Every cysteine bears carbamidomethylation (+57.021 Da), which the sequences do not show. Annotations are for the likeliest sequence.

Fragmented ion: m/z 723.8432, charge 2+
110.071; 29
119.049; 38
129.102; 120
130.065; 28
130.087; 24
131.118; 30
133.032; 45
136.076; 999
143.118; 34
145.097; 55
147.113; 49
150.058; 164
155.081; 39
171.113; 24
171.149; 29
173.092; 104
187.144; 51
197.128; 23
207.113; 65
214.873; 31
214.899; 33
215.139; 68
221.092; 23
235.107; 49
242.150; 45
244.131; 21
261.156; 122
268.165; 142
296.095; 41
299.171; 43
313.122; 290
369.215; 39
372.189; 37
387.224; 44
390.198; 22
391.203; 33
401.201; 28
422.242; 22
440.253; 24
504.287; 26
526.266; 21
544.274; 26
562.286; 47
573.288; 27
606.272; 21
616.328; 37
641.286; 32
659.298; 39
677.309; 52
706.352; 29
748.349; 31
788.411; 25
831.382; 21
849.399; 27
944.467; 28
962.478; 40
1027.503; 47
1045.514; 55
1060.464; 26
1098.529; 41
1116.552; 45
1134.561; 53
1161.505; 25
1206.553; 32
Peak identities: [(150.058, "y1+"), (313.122, "y2+"), (1060.464, "y10+"), (1161.505, "y11+"), (173.092, "b2+"), (387.224, "b4+"), (573.288, "b6+"), (788.411, "b8+"), (962.478, "b10+"), (1134.561, "b12+"), (155.081, "b2-H2O+"), (268.165, "b3-H2O+"), (369.215, "b4-H2O+"), (440.253, "b5-H2O+"), (944.467, "b10-H2O+"), (1045.514, "b11-H2O+"), (1116.552, "b12-H2O+"), (145.097, "a2+"), (187.144, "int(TL-CO)"), (197.128, "int(TL-H2O)"), (207.113, "int(AY-CO)"), (215.139, "int(TL)"), (235.107, "int(AY)"), (244.131, "int(DK)"), (390.198, "int(KSSS)"), (401.201, "int(LTAD)"), (136.076, "imm. Y")]
Candidate: ATLTADKSSSTAYM - high; ATITADKSSSTAYM - very low
These differ only by I and L, which have the same mass.
Formula: C60H99N15O24S; Calculated monoisotopic mass: 1445.6708 Da; Explained intensity: 64%; Bond coverage: 8 of 13; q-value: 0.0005; Cleavage: one end was not made by the enzyme; Order taken from the database: A1-T2, A5-D6, K7-S8, T11-A12

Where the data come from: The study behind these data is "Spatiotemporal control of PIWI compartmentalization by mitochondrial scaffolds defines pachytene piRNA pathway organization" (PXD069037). Sample species: Mus musculus. enzyme=trypsin. Acquisition instrument: Q Exactive. Where isotope peaks gave a fragment's charge, it was converted to its singly charged m/z.